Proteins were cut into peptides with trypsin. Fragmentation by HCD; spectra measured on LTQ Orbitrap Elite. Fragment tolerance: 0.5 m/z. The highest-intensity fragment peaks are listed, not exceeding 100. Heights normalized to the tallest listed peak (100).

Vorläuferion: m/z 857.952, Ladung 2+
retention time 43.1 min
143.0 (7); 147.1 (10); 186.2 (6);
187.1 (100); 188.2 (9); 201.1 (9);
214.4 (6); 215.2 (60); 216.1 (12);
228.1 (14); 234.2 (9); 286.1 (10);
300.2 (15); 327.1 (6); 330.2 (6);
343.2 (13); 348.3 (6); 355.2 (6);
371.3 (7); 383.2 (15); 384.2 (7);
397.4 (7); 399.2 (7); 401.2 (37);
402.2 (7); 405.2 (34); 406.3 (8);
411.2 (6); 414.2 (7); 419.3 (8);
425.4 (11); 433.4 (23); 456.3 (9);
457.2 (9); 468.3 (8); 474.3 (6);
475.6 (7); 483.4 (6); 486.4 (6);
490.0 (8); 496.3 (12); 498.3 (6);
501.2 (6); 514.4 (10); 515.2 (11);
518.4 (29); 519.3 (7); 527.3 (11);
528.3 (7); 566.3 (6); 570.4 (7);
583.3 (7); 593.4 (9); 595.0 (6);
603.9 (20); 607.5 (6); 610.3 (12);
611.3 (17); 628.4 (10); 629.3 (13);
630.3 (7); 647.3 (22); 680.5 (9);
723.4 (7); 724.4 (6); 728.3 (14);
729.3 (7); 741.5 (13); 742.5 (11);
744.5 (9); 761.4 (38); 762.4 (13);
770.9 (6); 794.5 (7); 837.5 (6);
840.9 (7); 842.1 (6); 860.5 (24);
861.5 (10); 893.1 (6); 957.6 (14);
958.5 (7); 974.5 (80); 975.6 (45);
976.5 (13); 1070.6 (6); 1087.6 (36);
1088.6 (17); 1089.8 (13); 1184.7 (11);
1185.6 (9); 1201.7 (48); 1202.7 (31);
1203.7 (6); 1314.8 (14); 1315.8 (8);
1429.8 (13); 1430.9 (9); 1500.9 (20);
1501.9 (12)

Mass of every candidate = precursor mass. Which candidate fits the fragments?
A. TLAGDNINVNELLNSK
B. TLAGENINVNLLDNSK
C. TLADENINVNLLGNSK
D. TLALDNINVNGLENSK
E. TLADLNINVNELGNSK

Option E.

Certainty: high
Labelled peaks:
ion	m/z
y1+	147.1
a2+	187.1
b2+	215.2
y2+	234.2
b3+	286.1
y3-H2O+	330.2
y3+	348.3
b4-H2O+	383.2
b4+	401.2
b4+ isotope	402.2
y4+	405.2
y4+ isotope	406.3
a5+	486.4
b5-H2O+	496.3
y5-NH3+	501.2
b5+	514.4
y5+	518.4
y5+ isotope	519.3
b6-H2O+	610.3
b6-NH3+	611.3
b6+	628.4
y6-H2O+	629.3
y6+	647.3
b7-H2O+	723.4
b7+	741.5
y7-NH3+	744.5
y7+	761.4
y7+ isotope	762.4
b8-H2O+	837.5
y8+	860.5
y8+ isotope	861.5
y9-NH3+	957.6
y9-NH3+ isotope	958.5
y9+	974.5
y9+ isotope	975.6
y10-NH3+	1070.6
y10+	1087.6
y10+ isotope	1088.6
y11-NH3+	1184.7
y11-NH3+ isotope	1185.6
y11+	1201.7
y11+ isotope	1202.7
y12+	1314.8
y12+ isotope	1315.8
y13+	1429.8
y13+ isotope	1430.9
y14+	1500.9
y14+ isotope	1501.9